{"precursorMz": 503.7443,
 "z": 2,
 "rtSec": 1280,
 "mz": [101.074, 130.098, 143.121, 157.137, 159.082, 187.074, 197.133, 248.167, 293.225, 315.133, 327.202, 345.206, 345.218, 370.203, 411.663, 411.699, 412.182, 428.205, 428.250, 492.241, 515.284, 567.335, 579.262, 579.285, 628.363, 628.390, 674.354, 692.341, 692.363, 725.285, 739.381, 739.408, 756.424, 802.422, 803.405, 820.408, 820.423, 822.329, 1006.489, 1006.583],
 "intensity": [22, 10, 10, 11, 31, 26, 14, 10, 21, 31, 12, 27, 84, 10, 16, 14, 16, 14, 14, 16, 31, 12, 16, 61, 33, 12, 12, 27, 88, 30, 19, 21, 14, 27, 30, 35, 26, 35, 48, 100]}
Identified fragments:
y2: 248.167
y3: 345.218
y4: 492.241
y5: 579.285
y6: 692.363
y7: 820.423
b2: 187.074
b3: 315.133
y3-H2O: 327.202
y5-CH4SO: 515.284
y6-H2O: 674.354
y7-H2O: 802.422
y7-NH3: 803.405
parent: 1006.489
Proposed peptide: DAQLSM[+15.9949]PTK
Estimated confidence: 0.99
Mods: oxidation on M6; Chemical formula: C41H71N11O16S; Theoretical neutral mass: 1005.4801 Da; Mass error: -6.0 ppm; Intensity explained: 46%; Source protein: Collagen alpha-1(V) chain (Col5a1, O88207); Position in protein: 80-88; Measured neutral mass: 1005.474 Da

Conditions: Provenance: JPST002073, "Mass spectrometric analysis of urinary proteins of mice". Sample: Mus musculus. Conditions of this sample: material: urine. Peptides were generated by digestion with trypsin. Run on TripleTOF 5600.